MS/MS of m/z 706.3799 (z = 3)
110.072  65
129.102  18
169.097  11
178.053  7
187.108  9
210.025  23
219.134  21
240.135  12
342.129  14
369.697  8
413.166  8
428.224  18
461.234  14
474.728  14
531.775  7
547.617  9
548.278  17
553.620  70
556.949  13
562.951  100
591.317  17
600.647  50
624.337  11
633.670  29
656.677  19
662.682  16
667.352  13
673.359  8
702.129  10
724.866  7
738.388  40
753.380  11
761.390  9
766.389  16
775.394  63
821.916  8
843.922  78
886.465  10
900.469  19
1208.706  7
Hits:
1) VGRDPAAAPATGNRNTHLVSL	fairly high
Modified residues: none | Chemical formula: C89H149N31O29 | Theoretical neutral mass: 2116.1137 Da | Precursor mass error: +1.9 ppm | Bonds covered: 9 of 20 | Species: Homo sapiens | Precursor neutral mass: 2116.118 Da | Order not fixed by the main ion series: G2-D4, P5-A7, P9-N15, S20-L21
Explained peaks: 219.134 -> y2, 673.359 -> y20^3, 428.224 -> b4, 667.352 -> b7, 738.388 -> b8, 369.697 -> b8^2, 724.866 -> b15^2, 775.394 -> b16^2, 843.922 -> b17^2, 900.469 -> b18^2, 766.389 -> b16-H2O^2, 129.102 -> a2, 169.097 -> internal-PA, 187.108 -> internal-VS, 240.135 -> internal-PAA, 110.072 -> imm. H

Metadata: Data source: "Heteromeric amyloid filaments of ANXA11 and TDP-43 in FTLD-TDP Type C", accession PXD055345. Material from Homo sapiens was analysed. Experimental condition: material: prefrontal cortex, sarkosyl-insoluble filament extract; clinical group: FTLD-TDP type C; extract: sarkosyl-insoluble, chymotrypsin digest; fraction: 3. The peptides result from digestion with chymotrypsin. The fragmentation method was HCD, and the measurements were made on Q Exactive Plus.